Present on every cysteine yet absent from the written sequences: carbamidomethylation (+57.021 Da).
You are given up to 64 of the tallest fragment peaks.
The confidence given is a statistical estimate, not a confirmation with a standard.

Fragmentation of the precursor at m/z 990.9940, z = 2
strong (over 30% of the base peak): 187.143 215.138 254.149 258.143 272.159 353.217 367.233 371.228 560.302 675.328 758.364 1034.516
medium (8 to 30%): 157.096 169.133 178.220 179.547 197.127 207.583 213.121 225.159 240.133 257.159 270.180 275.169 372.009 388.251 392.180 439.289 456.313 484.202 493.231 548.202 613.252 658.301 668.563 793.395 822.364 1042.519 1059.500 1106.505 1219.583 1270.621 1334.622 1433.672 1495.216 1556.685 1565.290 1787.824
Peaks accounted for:
- 275.17: y2 +QK
- 388.25: y3 +I
- 560.30: y5 +GD
- 675.33: y6 +N[Deamidated]
- 822.36: y7 +M[Oxidation]
- 1106.51: y10 +GNI
- 1219.58: y11 +L
- 1334.62: y12 +D
- 157.10: b2 +VG
- 270.18: b3 +L
- 371.23: b4 +T
- 257.16: y2-H2O
- 258.14: y2-NH3
- 658.30: y6-NH3
- 758.36: y7-CH4SO
- 1042.52: y10-CH4SO
- 1270.62: y12-CH4SO
- 353.22: b4-H2O
- 254.15: int GLT-H2O
- 272.16: int GLT
- 392.18: int LYD
Peptide: VGLTLYDLGNIM[Oxidation]N[Deamidated]GDIQK
Match confidence: 99%
Mods: oxidation on M12 and deamidation on N13 | Elemental formula: C86H141N21O30S | Calculated monoisotopic mass: 1979.9874 Da | Precursor mass error: -7.0 ppm | Share of listed intensity explained: 59% | Bonds covered: 11 of 17 | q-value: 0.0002 | Taxon: Flavobacterium johnsoniae | Residues whose order the peaks leave open: V1-G2, L5-Y6, G9-I11, G14-D15, Q17-K18

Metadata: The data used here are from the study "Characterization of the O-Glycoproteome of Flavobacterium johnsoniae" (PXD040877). Sample source (organism): Flavobacterium johnsoniae UW101. Recorded for this sample: strain: UW101; material: soluble fraction; extract: SDS-PAGE gel bands, trypsin digest. The digesting enzyme was trypsin. Spectrometer: Orbitrap Fusion Lumos.